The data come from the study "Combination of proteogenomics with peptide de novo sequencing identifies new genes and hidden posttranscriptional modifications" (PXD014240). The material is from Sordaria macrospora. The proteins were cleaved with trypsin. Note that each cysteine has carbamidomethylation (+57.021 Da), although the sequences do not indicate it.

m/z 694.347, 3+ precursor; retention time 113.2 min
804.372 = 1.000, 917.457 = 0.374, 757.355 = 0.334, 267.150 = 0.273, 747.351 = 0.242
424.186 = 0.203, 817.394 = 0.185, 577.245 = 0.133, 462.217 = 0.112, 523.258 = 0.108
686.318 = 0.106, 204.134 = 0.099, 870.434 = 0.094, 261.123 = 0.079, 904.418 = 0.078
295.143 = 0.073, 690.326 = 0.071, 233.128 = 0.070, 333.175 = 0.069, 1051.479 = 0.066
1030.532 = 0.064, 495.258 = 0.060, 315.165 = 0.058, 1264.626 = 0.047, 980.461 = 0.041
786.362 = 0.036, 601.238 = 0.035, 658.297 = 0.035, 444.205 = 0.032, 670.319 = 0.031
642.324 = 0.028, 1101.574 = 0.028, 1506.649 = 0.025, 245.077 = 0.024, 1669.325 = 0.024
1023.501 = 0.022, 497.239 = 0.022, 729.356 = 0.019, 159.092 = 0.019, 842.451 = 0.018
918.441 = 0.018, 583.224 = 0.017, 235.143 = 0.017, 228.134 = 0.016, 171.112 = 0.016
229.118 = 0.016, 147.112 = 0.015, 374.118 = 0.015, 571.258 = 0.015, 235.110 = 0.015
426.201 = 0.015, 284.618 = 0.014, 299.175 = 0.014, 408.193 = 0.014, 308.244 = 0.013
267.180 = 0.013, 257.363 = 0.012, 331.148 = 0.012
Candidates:
1. FFPYYVYAILGGLDEEGK - 99%
PTMs: none
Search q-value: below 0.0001
Organism: Sordaria macrospora
Precursor neutral mass: 2080.019 Da
Marked peaks:
804.372 = 1.000 "y8", 917.457 = 0.374 "y9", 757.355 = 0.334 "internal-PYYVYA", 267.150 = 0.273 "a2", 747.351 = 0.242 "y7"
424.186 = 0.203 "internal-PYY", 817.394 = 0.185 "b6", 577.245 = 0.133 "y5", 462.217 = 0.112 "y4", 523.258 = 0.108 "unknown"
686.318 = 0.106 "internal-PYYVY", 204.134 = 0.099 "y2", 870.434 = 0.094 "unknown", 261.123 = 0.079 "internal-PY", 904.418 = 0.078 "unknown"
295.143 = 0.073 "b2", 690.326 = 0.071 "y6", 233.128 = 0.070 "internal-PY-CO", 333.175 = 0.069 "y3", 1051.479 = 0.066 "b8"
1030.532 = 0.064 "y10", 495.258 = 0.060 "unknown", 315.165 = 0.058 "y3-H2O", 1264.626 = 0.047 "y12", 980.461 = 0.041 "b7"
786.362 = 0.036 "y8-H2O", 601.238 = 0.035 "unknown", 658.297 = 0.035 "unknown", 444.205 = 0.032 "y4-H2O", 670.319 = 0.031 "unknown"
642.324 = 0.028 "unknown", 1101.574 = 0.028 "y11", 1506.649 = 0.025 "unknown", 245.077 = 0.024 "internal-DE", 1669.325 = 0.024 "unknown"
1023.501 = 0.022 "unknown", 497.239 = 0.022 "internal-YVYA", 729.356 = 0.019 "unknown", 159.092 = 0.019 "unknown", 842.451 = 0.018 "unknown"
918.441 = 0.018 "unknown", 583.224 = 0.017 "unknown", 235.143 = 0.017 "unknown", 228.134 = 0.016 "internal-LGG", 171.112 = 0.016 "internal-LG"
229.118 = 0.016 "internal-LD", 147.112 = 0.015 "y1", 374.118 = 0.015 "internal-DEE", 571.258 = 0.015 "unknown", 235.110 = 0.015 "unknown"
426.201 = 0.015 "internal-YYV", 284.618 = 0.014 "unknown", 299.175 = 0.014 "unknown", 408.193 = 0.014 "internal-FPY", 308.244 = 0.013 "unknown"
267.180 = 0.013 "unknown", 257.363 = 0.012 "unknown", 331.148 = 0.012 "unknown"